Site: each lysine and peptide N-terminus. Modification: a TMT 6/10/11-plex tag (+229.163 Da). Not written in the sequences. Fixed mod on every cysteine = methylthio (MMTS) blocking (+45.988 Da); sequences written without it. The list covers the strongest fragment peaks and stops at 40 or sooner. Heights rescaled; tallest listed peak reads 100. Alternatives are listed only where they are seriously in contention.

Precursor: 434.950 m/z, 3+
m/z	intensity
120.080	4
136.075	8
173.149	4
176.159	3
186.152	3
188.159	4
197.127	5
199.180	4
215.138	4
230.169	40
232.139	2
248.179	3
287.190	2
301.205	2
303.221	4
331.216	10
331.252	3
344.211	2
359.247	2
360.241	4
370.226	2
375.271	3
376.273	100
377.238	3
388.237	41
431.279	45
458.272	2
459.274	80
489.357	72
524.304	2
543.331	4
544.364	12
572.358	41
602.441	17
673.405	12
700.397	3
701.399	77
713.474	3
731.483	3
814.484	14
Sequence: TGALELLK
How sure: high, 99%
Modifications: only the fixed ones
Molecular formula: C54[13C]8H109N11[15N]2O16
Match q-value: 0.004
Peak annotations: 230.169 [intact tag], 303.221 [a1], 331.216 [b1], 359.247 [y1-NH3], 360.241 [a2], 370.226 [b2-H2O], 376.273 [y1], 388.237 [b2], 431.279 [a3], 459.274 [b3], 489.357 [y2], 544.364 [a4], 572.358 [b4], 602.441 [y3], 673.405 [a5], 701.399 [b5], 713.474 [y4-H2O], 731.483 [y4], 814.484 [b6]

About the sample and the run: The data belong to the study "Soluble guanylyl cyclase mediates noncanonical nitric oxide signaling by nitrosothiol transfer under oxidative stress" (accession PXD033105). Organisms in this study: Mus musculus and Rattus norvegicus. The digestion used trypsin. Tandem mass spectra were obtained on Q Exactive HF.